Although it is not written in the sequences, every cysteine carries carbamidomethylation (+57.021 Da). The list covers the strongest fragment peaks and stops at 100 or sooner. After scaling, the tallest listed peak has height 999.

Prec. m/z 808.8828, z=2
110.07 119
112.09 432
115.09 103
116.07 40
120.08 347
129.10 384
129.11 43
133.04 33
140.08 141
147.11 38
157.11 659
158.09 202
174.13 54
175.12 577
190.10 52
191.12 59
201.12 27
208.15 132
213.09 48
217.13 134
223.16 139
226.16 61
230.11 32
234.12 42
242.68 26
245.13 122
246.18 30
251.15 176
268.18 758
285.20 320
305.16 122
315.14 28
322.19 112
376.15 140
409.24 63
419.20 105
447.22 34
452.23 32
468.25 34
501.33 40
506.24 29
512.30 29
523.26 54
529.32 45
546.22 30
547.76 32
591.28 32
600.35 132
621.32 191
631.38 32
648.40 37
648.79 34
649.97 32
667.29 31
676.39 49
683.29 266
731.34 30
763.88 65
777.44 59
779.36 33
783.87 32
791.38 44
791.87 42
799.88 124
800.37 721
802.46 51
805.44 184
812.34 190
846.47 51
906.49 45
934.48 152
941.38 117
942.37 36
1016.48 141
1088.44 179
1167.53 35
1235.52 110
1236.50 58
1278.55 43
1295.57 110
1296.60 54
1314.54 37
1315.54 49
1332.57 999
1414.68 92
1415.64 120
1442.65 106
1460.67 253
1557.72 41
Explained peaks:
mz,ion
175.12,y1
322.19,y2
523.26,y4
683.29,y5
941.38,y7
1088.44,y8
1235.52,y9
1332.57,y10
1460.67,y11
285.20,b2
529.32,b4
676.39,b5
805.44,b6
934.48,b7
547.76,b8^2
591.28,b9^2
1442.65,b11
157.11,y1-18
158.09,y1-17
305.16,y2-17
419.20,y3-17
506.24,y4-17
1315.54,y10-17
268.18,b2-17
1278.55,b10-17
129.11,a1
501.33,a4
648.40,a5
777.44,a6
906.49,a7
799.88,p-18^2
800.37,p-17^2
217.13,internal PF-28
226.16,internal KP
245.13,internal PF
112.09,imm. R-17
120.08,imm. F
133.04,imm. C(cam)
Candidate: RKPFFEECSNFR (confidence 99%)
Matched intensity: 67% | Bonds covered: 11 of 11 | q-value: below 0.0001 | Protein match: Pentafunctional AROM polypeptide (aro-1, Q8X071) | Position in protein: 994-1005 | Taxon: Neurospora crassa

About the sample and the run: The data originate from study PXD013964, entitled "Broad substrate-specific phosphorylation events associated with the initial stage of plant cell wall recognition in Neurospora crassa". The sample was sourced from Neurospora crassa. Experimental condition: strain: FGSC 2489; genotype: wild type; medium: Vogel's salts, pre-grown on 2% sucrose; treatment: D-xylose; dose: 2 mM; time: 2 minute. Proteolysis was carried out with trypsin. MS instrument: Q Exactive.